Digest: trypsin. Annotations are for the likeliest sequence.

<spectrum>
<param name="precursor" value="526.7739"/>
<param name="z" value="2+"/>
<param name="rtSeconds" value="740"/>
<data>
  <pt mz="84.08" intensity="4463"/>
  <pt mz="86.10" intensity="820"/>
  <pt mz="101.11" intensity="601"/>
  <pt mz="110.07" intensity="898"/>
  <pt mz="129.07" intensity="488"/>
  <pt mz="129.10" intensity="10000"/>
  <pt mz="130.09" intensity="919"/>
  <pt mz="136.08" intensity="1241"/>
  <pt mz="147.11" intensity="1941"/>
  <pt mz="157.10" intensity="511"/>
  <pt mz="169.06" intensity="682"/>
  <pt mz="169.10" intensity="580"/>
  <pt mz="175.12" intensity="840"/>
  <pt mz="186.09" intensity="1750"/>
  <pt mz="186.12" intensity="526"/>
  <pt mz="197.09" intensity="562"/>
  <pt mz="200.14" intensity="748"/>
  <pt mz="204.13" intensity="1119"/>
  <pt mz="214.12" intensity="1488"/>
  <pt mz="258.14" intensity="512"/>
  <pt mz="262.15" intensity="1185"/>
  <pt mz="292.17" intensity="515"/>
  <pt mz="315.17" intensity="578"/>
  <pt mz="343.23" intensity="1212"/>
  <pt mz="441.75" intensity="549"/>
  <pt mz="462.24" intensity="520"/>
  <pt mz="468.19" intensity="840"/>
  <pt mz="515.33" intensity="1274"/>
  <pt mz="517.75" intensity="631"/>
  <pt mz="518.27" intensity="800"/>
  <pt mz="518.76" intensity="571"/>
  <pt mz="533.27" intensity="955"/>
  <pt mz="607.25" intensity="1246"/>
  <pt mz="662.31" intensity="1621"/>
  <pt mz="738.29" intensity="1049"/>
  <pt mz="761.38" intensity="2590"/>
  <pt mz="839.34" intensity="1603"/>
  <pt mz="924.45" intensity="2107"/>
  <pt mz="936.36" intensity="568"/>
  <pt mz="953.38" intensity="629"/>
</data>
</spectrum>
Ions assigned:
m/z 175.12: y1
m/z 262.15: y2
m/z 533.27: y5
m/z 662.31: y6
m/z 761.38: y7
m/z 924.45: y8
m/z 292.17: b2
m/z 101.11: a1
m/z 84.08: imm(K-NH3)
m/z 136.08: imm(Y)
First choice: KYVEAAESR (confidence 0.99)
Theoretical neutral mass: 1051.5298 Da
Precursor mass error: +3.2 ppm
Bonds covered: 6 of 8
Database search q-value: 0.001
Observed mass: 1051.533 Da
Order not fixed by the main ion series: A5-E7
Probable co-eluting peptide: VNTMNC(+57.02)EGK/2 at m/z 526.73, with y1 147.11, y2 204.13, b2 214.12, b3 315.17, y5 607.25, y6 738.29, y7 839.34, y8 953.38